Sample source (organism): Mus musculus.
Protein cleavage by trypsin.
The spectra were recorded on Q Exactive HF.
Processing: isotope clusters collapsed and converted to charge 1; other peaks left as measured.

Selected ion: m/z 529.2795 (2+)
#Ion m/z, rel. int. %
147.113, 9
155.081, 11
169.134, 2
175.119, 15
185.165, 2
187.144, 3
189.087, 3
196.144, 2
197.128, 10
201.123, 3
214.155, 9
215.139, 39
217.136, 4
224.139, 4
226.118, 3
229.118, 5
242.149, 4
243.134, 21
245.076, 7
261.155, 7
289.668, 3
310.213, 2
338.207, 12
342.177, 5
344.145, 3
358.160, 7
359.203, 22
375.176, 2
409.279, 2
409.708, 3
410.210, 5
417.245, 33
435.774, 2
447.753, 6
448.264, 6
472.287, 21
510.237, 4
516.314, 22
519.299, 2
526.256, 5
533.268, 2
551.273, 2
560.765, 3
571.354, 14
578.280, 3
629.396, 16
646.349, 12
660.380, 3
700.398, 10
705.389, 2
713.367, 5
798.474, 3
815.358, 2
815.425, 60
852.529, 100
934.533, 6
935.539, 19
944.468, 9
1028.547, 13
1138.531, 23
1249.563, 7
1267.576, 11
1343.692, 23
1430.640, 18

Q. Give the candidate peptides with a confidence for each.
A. LEDEVLPSR - confident, 99%

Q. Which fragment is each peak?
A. {"y(1)": 175.119, "a(2)": 215.139, "b(2)": 243.134, "internal VLP": 310.213, "y(3)-NH3": 342.177, "internal DEV": 344.145, "b(3)": 358.160, "y(3)": 359.203, "y(4)": 472.287, "y(5)": 571.354, "y(6)": 700.398, "y(7)": 815.425, "y(8)": 944.468}

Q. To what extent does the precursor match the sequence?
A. Since the calculated m/z is 529.2798, the error works out to -0.7 ppm.

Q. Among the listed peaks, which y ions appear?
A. y1, y3, y4, y5, y6, y7 and y8.

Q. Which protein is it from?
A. Ankyrin repeat and LEM domain-containing protein 2 (Ankle2, Q6P1H6), residues 770 to 778.

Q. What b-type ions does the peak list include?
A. b2 and b3.